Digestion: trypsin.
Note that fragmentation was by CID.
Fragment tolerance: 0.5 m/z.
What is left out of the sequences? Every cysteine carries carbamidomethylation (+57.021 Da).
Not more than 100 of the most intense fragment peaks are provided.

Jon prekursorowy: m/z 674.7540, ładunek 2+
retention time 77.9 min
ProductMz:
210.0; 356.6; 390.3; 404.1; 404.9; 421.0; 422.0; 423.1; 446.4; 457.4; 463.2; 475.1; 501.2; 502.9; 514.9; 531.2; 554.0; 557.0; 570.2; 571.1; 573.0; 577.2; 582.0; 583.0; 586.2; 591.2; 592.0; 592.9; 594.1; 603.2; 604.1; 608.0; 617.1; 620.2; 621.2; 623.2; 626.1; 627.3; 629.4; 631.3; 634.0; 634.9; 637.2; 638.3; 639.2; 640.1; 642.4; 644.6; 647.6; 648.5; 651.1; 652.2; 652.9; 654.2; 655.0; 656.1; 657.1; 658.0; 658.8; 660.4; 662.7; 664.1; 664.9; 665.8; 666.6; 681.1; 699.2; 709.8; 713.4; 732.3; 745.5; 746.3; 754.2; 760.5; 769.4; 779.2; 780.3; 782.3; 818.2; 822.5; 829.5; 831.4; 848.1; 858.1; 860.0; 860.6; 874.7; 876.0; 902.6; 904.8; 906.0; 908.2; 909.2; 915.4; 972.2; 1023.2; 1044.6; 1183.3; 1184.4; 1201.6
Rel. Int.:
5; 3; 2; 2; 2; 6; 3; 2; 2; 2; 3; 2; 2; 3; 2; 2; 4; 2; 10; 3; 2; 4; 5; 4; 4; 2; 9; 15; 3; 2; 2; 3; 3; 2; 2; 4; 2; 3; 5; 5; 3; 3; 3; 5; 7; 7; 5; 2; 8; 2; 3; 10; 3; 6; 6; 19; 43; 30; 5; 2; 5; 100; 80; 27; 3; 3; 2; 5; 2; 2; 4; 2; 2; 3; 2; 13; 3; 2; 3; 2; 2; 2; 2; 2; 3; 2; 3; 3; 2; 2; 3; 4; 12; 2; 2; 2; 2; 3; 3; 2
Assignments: 570.2 y4; 571.1 y4 isotope; 699.2 y5; 779.2 b6; 780.3 b6 isotope; 1184.4 y9-NH3
Call: FDINCEPFCM[+15.9949] (fairly high)
Modified residues: oxidation on M10 | Formula: C57H81N13O19S3 | Calculated mass: 1347.4934 Da | Mass error: +0.0 ppm | Matched intensity: 5% | Cleavages seen: 2 of 9 | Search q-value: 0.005 | Precursor neutral mass: 1347.493 Da